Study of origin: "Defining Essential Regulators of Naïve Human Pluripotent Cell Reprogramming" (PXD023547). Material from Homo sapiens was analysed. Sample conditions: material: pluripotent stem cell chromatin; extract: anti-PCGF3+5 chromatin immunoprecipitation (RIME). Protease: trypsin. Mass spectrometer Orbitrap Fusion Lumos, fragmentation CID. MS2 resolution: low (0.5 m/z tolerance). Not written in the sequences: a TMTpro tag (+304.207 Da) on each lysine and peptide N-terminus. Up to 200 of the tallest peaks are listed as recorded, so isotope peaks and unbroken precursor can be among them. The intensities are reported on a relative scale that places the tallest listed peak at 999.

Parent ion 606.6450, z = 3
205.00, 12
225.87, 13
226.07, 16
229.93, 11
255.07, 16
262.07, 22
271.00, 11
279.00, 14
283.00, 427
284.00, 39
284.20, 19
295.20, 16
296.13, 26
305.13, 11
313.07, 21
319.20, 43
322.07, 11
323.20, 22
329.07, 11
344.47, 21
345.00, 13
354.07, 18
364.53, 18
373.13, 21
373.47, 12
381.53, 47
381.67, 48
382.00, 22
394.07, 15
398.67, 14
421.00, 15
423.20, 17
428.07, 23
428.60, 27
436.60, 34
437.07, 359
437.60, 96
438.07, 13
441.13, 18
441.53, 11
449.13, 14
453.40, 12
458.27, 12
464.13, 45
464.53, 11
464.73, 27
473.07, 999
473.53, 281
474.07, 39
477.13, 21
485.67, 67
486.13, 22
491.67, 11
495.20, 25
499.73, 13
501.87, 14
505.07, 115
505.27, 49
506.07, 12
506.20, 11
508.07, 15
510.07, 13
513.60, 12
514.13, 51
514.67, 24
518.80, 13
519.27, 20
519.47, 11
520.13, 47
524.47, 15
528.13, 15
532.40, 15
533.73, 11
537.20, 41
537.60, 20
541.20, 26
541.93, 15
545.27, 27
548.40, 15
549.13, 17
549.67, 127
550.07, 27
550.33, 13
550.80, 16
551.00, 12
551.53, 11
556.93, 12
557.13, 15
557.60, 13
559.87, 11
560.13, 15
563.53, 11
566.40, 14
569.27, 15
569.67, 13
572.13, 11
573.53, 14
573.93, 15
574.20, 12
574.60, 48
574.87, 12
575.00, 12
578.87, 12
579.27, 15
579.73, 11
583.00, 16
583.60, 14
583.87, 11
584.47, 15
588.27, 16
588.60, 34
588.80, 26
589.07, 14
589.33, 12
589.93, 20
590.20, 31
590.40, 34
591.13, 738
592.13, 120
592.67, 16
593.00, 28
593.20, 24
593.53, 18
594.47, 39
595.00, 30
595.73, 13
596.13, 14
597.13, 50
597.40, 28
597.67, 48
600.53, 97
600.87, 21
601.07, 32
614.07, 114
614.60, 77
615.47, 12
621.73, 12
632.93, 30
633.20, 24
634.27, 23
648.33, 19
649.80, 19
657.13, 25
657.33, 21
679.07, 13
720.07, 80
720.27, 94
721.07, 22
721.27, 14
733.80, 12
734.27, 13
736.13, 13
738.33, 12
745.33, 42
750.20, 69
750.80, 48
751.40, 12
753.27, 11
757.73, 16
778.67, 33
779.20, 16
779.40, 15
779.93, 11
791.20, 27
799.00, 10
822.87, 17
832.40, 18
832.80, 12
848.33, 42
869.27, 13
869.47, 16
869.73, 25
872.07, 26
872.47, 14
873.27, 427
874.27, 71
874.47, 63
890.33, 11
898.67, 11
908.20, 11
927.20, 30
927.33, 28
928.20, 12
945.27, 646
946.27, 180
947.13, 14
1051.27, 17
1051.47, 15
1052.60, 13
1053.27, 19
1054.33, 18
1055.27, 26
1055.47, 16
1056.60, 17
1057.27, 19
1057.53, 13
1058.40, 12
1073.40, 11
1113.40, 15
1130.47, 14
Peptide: SQAPGQPGASQWGSR
Confidence: 99%
Modified residues: only the fixed ones
Molecular formula: C71[13C]7H121N23[15N]2O25
Calculated monoisotopic mass: 1816.9141 Da
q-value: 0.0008
From protein: DAZ-associated protein 1 (DAZAP1, Q96EP5)
Protein positions: 195-209
Stretches of unproven order: S1-Q2, P4-G5, W12-G13, S14-R15
Matched peaks: y2 (262.07) | b6^2+ (437.07) | y9^2+ (473.07) | y4 (505.07) | b8^2+ (514.13) | b2 (520.13) | y10^2+ (537.20) | b9^2+ (549.67) | b3 (591.13) | b3 13C (592.13) | prec-18^3+ (600.53) | y12^2+ (614.07) | y5 (633.20) | y6 (720.27) | b5 (745.33) | y7 (791.20) | y8 (848.33) | b6 (873.27) | b6 13C (874.27) | y9 (945.27) | y9 13C (946.27)